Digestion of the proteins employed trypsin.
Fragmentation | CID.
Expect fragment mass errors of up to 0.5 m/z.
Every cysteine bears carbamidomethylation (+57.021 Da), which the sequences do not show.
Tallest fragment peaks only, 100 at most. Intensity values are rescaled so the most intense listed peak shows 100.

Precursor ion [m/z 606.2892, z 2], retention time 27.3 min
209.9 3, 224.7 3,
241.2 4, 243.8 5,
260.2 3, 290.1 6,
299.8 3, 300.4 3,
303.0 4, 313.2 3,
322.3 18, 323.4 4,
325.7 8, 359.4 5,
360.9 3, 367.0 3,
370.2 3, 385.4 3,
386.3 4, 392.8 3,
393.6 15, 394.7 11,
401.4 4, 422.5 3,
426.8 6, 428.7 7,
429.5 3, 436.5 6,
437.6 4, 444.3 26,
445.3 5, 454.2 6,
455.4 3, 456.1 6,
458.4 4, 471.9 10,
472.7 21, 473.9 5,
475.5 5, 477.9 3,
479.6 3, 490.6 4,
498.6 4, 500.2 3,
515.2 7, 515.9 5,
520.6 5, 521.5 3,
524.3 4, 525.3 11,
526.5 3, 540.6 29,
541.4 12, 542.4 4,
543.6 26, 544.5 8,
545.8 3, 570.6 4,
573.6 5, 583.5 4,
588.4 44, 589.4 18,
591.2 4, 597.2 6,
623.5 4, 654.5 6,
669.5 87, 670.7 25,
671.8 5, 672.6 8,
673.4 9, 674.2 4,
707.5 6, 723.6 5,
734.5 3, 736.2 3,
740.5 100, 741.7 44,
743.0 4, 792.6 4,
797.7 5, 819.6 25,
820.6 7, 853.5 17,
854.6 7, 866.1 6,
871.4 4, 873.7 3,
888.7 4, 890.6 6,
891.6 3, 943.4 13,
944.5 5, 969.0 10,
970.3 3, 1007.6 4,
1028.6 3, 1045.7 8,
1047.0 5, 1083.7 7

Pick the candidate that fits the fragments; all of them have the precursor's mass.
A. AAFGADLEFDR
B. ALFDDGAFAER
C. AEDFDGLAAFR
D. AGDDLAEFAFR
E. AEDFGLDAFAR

It is D, AGDDLAEFAFR. Matched b and y ions by option: 3 for A, 2 for B, 5 for C, 19 for D and 5 for E.

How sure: 0.99
Assignments:
mz,ion
322.3,y2
393.6,y3
540.6,y4
669.5,y5
740.5,y6
853.5,y7
969.0,y8
1083.7,y9
359.4,b4
472.7,b5
543.6,b6
672.6,b7
819.6,b8
890.6,b9
723.6,y6-17
525.3,b6-18
654.5,b7-18
526.5,b6-18 iso1
541.4,y4 iso1
544.5,b6 iso1
670.7,y5 iso1
820.6,b8 iso1
854.6,y7 iso1
891.6,b9 iso1